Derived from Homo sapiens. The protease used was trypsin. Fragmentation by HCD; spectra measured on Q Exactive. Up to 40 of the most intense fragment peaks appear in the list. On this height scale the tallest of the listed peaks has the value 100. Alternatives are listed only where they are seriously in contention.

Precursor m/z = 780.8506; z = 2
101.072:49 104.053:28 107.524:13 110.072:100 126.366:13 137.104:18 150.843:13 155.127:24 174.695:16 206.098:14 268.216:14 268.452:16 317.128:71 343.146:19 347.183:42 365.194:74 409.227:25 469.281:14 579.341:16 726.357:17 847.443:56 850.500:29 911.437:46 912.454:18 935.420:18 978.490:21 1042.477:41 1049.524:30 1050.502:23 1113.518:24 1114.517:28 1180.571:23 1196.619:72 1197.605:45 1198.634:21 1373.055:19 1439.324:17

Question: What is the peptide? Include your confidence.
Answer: MGQMAMGGAM[Oxidation]GINNR[Label:13C(6)] - secure, 99%

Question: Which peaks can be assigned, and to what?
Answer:
101.072: Q immonium
104.053: M immonium
317.128: b3
409.227: y3
579.341: y5
726.357: y6
847.443: y9-CH4SO
911.437: y9
978.490: y10-CH4SO
1042.477: y10
1049.524: y11-CH4SO
1113.518: y11
1114.517: y11+i

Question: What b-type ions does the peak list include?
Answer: b3.

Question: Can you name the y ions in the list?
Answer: y3, y5, y6, y9, y10 and y11.

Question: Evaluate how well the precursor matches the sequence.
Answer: theoretical_mz=780.8459; error=+6.0 ppm.